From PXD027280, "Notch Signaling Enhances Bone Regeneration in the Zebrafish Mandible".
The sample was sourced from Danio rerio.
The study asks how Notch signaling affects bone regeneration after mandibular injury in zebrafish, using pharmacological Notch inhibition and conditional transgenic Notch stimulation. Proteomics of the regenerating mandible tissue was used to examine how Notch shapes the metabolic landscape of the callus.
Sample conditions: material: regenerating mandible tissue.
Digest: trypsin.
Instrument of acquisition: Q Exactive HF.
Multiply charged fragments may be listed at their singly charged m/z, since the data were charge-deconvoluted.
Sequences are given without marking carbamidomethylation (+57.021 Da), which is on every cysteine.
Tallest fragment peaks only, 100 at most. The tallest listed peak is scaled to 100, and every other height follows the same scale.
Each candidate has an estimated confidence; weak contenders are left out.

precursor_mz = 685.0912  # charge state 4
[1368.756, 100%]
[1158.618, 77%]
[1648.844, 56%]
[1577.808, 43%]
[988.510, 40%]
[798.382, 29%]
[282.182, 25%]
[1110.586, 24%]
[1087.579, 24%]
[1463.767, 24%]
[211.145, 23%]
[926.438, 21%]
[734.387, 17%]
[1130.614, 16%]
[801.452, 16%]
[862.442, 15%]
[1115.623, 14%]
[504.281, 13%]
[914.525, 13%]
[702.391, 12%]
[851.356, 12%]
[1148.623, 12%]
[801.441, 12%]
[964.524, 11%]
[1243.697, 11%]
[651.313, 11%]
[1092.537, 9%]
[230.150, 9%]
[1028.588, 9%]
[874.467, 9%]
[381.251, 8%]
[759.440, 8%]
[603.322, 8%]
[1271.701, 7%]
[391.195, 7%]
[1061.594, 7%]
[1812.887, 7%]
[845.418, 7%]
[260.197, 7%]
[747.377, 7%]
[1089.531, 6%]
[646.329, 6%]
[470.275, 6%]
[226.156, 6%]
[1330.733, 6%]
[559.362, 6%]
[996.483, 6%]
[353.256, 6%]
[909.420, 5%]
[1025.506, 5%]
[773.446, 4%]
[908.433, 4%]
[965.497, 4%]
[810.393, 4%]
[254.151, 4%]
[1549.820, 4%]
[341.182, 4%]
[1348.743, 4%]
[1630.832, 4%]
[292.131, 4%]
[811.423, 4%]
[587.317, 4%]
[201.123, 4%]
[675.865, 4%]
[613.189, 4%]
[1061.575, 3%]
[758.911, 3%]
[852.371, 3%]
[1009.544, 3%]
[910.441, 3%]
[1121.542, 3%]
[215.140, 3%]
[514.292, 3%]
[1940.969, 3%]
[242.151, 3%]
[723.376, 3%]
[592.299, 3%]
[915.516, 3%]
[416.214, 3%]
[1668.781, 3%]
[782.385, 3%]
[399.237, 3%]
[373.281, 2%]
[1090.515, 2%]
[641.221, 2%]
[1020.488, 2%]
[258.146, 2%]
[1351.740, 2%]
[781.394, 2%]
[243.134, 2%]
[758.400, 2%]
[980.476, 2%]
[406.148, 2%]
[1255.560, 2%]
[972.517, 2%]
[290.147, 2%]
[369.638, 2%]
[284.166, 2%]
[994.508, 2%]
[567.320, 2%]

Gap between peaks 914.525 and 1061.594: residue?
Observed difference: 147.069. Matching residue: phenylalanine (F). Residue mass: 147.068.

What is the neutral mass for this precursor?
2736.336 Da, which is the difference m/z − 1.00728 multiplied by 4.

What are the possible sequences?
1. RIEAPPHIFSISDNAYQFM[+15.9949]LTDR, probability 0.99

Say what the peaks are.
290.147 → y2
391.195 → y3
504.281 → y4
651.313 → y5
798.382 → y6
926.438 → y7
399.237 → b3
470.275 → b4
567.320 → b5
284.166 → b5(2+)
801.441 → b7
914.525 → b8
1061.594 → b9
1148.623 → b10
1348.743 → b12
1463.767 → b13
1577.808 → b14
1648.844 → b15
587.317 → y5-CH4SO
734.387 → y6-CH4SO
862.442 → y7-CH4SO
908.433 → y7-H2O
909.420 → y7-NH3
1025.506 → y8-CH4SO
1130.614 → b10-H2O
1243.697 → b11-H2O
1330.733 → b12-H2O
723.376 → b13-H2O(2+)
1630.832 → b15-H2O
773.446 → a7
1549.820 → a14

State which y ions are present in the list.
y2, y3, y4, y5, y6 and y7.

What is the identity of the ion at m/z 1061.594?
m/z 1061.594 = b9; the first 9 residues (RIEAPPHIF), charge 1+.

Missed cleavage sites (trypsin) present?
Cleavage did not occur after R1; the total is 1.